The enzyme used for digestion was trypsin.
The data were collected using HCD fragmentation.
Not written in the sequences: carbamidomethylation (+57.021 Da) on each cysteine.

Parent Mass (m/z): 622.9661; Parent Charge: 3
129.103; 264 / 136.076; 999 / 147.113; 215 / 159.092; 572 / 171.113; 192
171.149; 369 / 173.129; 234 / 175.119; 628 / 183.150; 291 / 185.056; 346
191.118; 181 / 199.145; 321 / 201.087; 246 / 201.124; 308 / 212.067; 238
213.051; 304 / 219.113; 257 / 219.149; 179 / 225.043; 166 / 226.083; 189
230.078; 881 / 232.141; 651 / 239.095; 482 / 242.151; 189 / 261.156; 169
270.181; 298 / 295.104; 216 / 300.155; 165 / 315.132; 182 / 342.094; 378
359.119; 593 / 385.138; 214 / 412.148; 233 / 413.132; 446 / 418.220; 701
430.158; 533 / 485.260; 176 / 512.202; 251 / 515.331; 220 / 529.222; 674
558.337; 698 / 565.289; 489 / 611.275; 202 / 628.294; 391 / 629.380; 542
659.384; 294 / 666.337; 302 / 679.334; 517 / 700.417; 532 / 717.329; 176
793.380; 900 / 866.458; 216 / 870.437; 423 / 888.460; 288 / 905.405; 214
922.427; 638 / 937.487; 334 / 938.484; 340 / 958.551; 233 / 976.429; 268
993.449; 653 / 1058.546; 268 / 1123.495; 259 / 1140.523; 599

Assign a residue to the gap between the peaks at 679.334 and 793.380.
A residue mass of 114.043, that of asparagine (N), matches the observed gap of 114.046.

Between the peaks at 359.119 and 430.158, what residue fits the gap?
The spacing of 71.039 matches alanine (A), whose residue mass is 71.037.

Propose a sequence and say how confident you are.
DNEAVVVFAENNFWGR, 99%

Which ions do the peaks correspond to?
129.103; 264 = unknown / 136.076; 999 = unknown / 147.113; 215 = unknown / 159.092; 572 = W immonium / 171.113; 192 = internal-AV
171.149; 369 = internal-VV-CO / 173.129; 234 = unknown / 175.119; 628 = y1 / 183.150; 291 = unknown / 185.056; 346 = unknown
191.118; 181 = internal-FA-CO / 199.145; 321 = internal-VV / 201.087; 246 = internal-EA / 201.124; 308 = unknown / 212.067; 238 = b2-H2O
213.051; 304 = b2-NH3 / 219.113; 257 = internal-FA / 219.149; 179 = unknown / 225.043; 166 = unknown / 226.083; 189 = unknown
230.078; 881 = b2 / 232.141; 651 = y2 / 239.095; 482 = unknown / 242.151; 189 = unknown / 261.156; 169 = unknown
270.181; 298 = internal-AVV / 295.104; 216 = unknown / 300.155; 165 = internal-EAV / 315.132; 182 = unknown / 342.094; 378 = b3-NH3
359.119; 593 = b3 / 385.138; 214 = unknown / 412.148; 233 = b4-H2O / 413.132; 446 = b4-NH3 / 418.220; 701 = y3
430.158; 533 = b4 / 485.260; 176 = unknown / 512.202; 251 = b5-NH3 / 515.331; 220 = unknown / 529.222; 674 = b5
558.337; 698 = unknown / 565.289; 489 = y4 / 611.275; 202 = unknown / 628.294; 391 = b6 / 629.380; 542 = unknown
659.384; 294 = unknown / 666.337; 302 = unknown / 679.334; 517 = y5 / 700.417; 532 = unknown / 717.329; 176 = unknown
793.380; 900 = y6 / 866.458; 216 = unknown / 870.437; 423 = unknown / 888.460; 288 = unknown / 905.405; 214 = unknown
922.427; 638 = y7 / 937.487; 334 = unknown / 938.484; 340 = unknown / 958.551; 233 = unknown / 976.429; 268 = y8-NH3
993.449; 653 = y8 / 1058.546; 268 = unknown / 1123.495; 259 = y9-NH3 / 1140.523; 599 = y9
Probably mixed in: GQETSTNPIASIFAWSR (3+, m/z 622.31): 315.132 -> b3, 666.337 -> y5, 866.458 -> y7, 937.487 -> y8